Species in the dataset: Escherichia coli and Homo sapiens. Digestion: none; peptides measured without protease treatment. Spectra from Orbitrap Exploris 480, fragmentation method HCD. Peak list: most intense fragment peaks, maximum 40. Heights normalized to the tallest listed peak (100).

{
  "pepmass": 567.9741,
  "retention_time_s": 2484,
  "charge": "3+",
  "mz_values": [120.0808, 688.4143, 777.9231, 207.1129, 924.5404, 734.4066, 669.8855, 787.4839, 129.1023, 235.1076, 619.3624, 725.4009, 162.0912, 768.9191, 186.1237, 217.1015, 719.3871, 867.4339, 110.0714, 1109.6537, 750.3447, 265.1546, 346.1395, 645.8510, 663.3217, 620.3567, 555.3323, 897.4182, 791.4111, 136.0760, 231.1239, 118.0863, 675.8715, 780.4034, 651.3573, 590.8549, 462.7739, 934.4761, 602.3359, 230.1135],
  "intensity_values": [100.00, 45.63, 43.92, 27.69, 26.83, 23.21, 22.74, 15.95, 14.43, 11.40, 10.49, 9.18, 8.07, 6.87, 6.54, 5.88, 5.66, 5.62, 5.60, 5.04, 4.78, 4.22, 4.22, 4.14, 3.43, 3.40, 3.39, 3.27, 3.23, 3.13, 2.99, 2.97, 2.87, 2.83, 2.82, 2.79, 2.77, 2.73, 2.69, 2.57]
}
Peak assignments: 118.0863 y1, 265.1546 y2, 688.4143 y6, 787.4839 y7, 924.5404 y8, 462.7739 y8^2+, 1109.6537 y10, 555.3323 y10^2+, 590.8549 y11^2+, 619.3624 y12^2+, 669.8855 y13^2+, 734.4066 y14^2+, 777.9231 y15^2+, 235.1076 b2, 719.3871 b14^2+, 725.4009 y14-18^2+, 768.9191 y15-18^2+, 346.1395 b3-18, 897.4182 b9-18, 207.1129 a2, 186.1237 int GK, 230.1135 int TGA, 110.0714 immonium H, 120.0808 immonium F
Putative IDs: {"FSETGAGKHVPRAVFV": 0.99}
Mass error: +0.4 ppm; Intensity explained: 84%; Backbone bonds with an ion: 11 of 15; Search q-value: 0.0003